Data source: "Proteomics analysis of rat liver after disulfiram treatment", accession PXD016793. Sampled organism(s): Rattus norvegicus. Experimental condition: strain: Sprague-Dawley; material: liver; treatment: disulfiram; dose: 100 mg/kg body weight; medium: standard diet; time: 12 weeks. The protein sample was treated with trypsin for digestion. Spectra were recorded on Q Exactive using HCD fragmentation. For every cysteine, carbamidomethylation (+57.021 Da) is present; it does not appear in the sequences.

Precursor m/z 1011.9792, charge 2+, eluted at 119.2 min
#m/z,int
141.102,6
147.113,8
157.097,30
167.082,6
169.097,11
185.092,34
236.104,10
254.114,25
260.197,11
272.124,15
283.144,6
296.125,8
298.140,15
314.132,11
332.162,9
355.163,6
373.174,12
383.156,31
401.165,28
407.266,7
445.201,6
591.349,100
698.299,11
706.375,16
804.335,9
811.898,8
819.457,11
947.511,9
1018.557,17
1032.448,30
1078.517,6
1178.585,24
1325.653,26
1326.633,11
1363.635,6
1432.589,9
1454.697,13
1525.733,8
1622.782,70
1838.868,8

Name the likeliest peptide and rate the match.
{"SPSEPAEFCAQLDPSFIK": "99%"}

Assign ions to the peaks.
- 591.35: y5
- 1622.78: y14
- 185.09: b2
- 383.16: b4-H2O
- 157.10: a2
- 401.17: b4
- 1325.65: y11
- 254.11: b3-H2O
- 1178.59: y10
- 1018.56: y9
- 706.38: y6
- 298.14: internal-EPA
- 272.12: b3
- 1454.70: y12
- 373.17: a4
- 260.20: y2
- 169.10: internal-PA
- 314.13: internal-PSE
- 819.46: y7
- 698.30: b7
- 947.51: y8
- 1432.59: b13
- 332.16: internal-PSF
- 1838.87: y16
- 1525.73: y13
- 147.11: y1
- 811.90: y14^2
- 296.13: internal-PSE-H2O
- 407.27: y3
- 141.10: internal-PA-CO
- 167.08: b2-H2O

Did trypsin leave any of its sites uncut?
None were missed.

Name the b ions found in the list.
b2, b3, b4, b7 and b13.